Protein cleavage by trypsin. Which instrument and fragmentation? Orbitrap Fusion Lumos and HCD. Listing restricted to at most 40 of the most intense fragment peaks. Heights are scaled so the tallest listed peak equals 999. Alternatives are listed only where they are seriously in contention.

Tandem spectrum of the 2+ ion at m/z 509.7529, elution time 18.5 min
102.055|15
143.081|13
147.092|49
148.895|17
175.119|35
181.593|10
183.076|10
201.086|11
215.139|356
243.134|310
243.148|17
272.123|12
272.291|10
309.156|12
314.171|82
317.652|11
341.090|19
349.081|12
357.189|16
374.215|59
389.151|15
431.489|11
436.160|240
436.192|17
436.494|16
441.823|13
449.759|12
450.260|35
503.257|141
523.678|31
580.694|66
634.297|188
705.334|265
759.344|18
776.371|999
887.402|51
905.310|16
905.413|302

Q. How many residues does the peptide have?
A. Length: 9 residues.

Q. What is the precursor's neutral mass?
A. Take the m/z, subtract 1.00728, multiply what remains by 2, and you get 1017.491 Da.

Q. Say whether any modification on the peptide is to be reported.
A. The answer is no.

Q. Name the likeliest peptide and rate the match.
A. {"IEAAMEQAR": 0.99}

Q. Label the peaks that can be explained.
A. 175.12 = y1 | 374.22 = y3 | 503.26 = y4 | 634.30 = y5 | 317.65 = y5++ | 705.33 = y6 | 776.37 = y7 | 905.41 = y8 | 243.13 = b2 | 314.17 = b3 | 357.19 = y3-NH3 | 759.34 = y7-NH3 | 887.40 = y8-H2O | 215.14 = a2 | 143.08 = internal-AA | 183.08 = internal-EA-H2O | 201.09 = internal-EA | 272.12 = internal-EAA | 389.15 = internal-MEQ | 102.06 = Imm-E

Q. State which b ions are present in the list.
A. b2 and b3.

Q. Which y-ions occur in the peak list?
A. y1, y3, y4, y5, y6, y7 and y8.